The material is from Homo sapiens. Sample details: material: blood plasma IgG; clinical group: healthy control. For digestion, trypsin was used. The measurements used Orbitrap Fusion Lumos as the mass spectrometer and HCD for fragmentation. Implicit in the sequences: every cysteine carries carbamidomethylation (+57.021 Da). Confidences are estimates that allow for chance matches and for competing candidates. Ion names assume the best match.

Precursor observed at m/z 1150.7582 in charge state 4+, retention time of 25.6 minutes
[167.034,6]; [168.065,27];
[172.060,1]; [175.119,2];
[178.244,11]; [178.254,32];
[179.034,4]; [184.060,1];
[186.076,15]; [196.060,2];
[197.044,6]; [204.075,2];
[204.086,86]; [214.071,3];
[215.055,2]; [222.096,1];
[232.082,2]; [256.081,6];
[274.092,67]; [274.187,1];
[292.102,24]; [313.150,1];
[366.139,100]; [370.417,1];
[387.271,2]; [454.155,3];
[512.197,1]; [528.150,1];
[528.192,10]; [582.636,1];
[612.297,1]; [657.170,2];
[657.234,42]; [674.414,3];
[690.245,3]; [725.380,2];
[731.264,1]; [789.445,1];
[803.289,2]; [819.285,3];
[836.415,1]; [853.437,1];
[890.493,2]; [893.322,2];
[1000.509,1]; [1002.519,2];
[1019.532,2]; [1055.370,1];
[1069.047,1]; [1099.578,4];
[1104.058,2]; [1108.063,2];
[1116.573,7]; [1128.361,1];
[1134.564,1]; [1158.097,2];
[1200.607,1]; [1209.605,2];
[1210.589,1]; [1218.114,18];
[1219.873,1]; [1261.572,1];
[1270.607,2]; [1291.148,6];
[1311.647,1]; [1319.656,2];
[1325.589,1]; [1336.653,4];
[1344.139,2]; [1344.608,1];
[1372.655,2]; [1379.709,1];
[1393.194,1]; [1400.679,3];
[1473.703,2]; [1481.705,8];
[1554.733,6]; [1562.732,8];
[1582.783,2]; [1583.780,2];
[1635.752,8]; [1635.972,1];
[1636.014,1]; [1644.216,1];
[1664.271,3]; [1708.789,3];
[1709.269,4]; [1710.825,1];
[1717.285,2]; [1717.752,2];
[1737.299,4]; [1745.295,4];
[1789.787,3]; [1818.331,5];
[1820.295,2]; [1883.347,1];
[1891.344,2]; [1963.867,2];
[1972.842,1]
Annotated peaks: 168.065 is HexNAc-2H2O oxonium, 175.119 is y1, 186.076 is HexNAc-H2O oxonium, 204.086 is HexNAc oxonium, 274.092 is NeuAc-H2O oxonium, 274.187 is y2, 292.102 is NeuAc oxonium, 313.150 is int PTN, 366.139 is HexHexNAc oxonium, 387.271 is y3, 512.197 is HexHexNAcFuc oxonium, 528.192 is Hex2HexNAc oxonium, 612.297 is b6, 657.234 is HexHexNAcNeuAc oxonium, 674.414 is y6, 725.380 is b7, 789.445 is y7, 836.415 is b8-NH3, 853.437 is b8, 890.493 is y8, 1000.509 is b9, 1002.519 is y18 2+, 1019.532 is y9, 1099.578 is b10, 1218.114 is Y1 2+, 1291.148 is Y1+Fuc 2+, 1319.656 is Y2 2+, 1379.709 is y12, 1400.679 is Y3 2+, 1481.705 is Y4 2+, 1562.732 is Y5 2+
Interpretation: LDAPTNLQFVNETDSTVLVR, glycosylated (about 2368 Da of glycan, composition uncertain) (prob. 0.90)